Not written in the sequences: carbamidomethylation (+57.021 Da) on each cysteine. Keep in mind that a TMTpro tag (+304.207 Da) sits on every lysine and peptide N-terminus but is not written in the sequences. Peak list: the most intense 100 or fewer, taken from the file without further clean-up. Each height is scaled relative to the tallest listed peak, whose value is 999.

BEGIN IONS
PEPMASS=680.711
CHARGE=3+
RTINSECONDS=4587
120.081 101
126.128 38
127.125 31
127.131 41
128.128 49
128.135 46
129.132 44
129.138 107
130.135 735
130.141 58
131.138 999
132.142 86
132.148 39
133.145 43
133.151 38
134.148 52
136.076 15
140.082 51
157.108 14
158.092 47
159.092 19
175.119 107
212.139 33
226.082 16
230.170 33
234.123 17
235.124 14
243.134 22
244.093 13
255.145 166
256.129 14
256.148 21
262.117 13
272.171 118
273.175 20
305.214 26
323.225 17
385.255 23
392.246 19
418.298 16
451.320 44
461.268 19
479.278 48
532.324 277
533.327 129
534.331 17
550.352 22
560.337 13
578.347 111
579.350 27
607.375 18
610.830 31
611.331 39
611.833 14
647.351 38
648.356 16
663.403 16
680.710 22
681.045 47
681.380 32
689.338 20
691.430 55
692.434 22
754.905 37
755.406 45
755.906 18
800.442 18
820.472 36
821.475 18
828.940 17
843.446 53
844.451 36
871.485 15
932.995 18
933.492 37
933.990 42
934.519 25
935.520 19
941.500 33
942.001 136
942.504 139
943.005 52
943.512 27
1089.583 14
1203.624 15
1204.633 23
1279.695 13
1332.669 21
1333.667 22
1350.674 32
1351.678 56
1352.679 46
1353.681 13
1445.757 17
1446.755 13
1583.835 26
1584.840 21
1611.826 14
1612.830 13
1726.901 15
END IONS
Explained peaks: 175.119 = y1+ +R, 272.171 = y2+ +P, 385.255 = y3+ +L, 532.324 = y4+ +F, 647.351 = y5+ +D, 610.830 = y10++, 392.246 = b1+ +S, 479.278 = b2+ +S, 578.347 = b3+ +V, 691.430 = b4+ +L, 820.472 = b5+ +E, 934.519 = b6+ +N, 754.905 = b11++, 157.108 = y1-H2O+, 158.092 = y1-NH3+, 255.145 = y2-NH3+, 843.446 = y7-NH3+, 1089.583 = y9-NH3+, 1203.624 = y10-NH3+, 1332.669 = y11-NH3+, 1445.757 = y12-NH3+, 461.268 = b2-H2O+, 560.337 = b3-H2O+, 550.352 = a3+, 680.710 = precursor+++, 226.082 = EN-H2O internal, 234.123 = NF-CO internal, 243.134 = LE internal, 244.093 = EN internal, 262.117 = NF internal, 120.081 = Imm-F, 305.214 = whole tag, 126.128 = reporter, 127.125 = reporter, 127.131 = reporter, 128.128 = reporter, 128.135 = reporter, 129.132 = reporter, 129.138 = reporter, 130.135 = reporter, 130.141 = reporter, 131.138 = reporter, 132.142 = reporter, 132.148 = reporter, 133.145 = reporter, 133.151 = reporter, 134.148 = reporter, 256.148 = y2-NH3+ M+1, 273.175 = y2+ M+1, 533.327 = y4+ M+1, 534.331 = y4+ M+2, 579.350 = b3+ M+1, 611.331 = y10++ M+1, 611.833 = y10++ M+2, 648.356 = y5+ M+1, 681.045 = precursor+++ M+1, 681.380 = precursor+++ M+2, 692.434 = b4+ M+1, 755.406 = b11++ M+1, 755.906 = b11++ M+2, 821.475 = b5+ M+1, 844.451 = y7-NH3+ M+1, 935.520 = b6+ M+1, 1333.667 = y11-NH3+ M+1, 1446.755 = y12-NH3+ M+1
Best hit: SSVLENFVGRDFLPR
Assignment confidence: 0.99
Competing matches: none
Elemental formula: C86[13C]7H147N23[15N]2O26
Explained intensity: 80%
Bond coverage: 11 of 14
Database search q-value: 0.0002
Order taken from the database: F7-R10

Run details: Sample source (organism): Rattus norvegicus. Experimental condition: material: whole brain. Enzyme used for proteolysis: trypsin. These are HCD spectra acquired on Orbitrap Fusion.